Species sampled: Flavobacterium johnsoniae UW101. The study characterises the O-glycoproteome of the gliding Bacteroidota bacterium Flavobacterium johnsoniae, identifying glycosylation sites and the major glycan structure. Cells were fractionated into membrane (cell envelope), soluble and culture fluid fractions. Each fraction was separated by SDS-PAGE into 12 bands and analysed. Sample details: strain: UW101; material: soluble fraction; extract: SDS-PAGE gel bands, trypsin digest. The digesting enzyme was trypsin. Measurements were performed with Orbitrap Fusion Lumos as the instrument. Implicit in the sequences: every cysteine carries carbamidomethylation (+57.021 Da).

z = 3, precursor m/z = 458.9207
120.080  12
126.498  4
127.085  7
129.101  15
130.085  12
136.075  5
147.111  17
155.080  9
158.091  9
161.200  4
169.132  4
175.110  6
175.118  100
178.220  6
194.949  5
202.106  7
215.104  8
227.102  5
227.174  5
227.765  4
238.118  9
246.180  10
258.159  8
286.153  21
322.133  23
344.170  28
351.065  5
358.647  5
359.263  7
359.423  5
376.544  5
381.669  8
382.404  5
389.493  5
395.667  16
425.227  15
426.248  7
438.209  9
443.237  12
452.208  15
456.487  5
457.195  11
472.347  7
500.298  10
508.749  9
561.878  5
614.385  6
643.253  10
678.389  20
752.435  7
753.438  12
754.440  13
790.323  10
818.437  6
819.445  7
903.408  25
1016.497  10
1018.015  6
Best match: M[Oxidation]RH[Oxidation]ADFLILVK
Conf.: 75%
Precursor neutral mass: 1373.740 Da
Peak labels: 147.111 -> y1 +K | 246.180 -> y2 +V | 359.263 -> y3 +L | 472.347 -> y4 +I | 457.195 -> b3 +M[Oxidation]RH[Oxidation] | 643.253 -> b5 +AD | 322.133 -> b5^2 | 790.323 -> b6 +F | 395.667 -> b6^2 | 903.408 -> b7 +L | 452.208 -> b7^2 | 1016.497 -> b8 +I | 508.749 -> b8^2 | 129.101 -> y1-18 | 130.085 -> y1-17 | 120.080 -> imm. F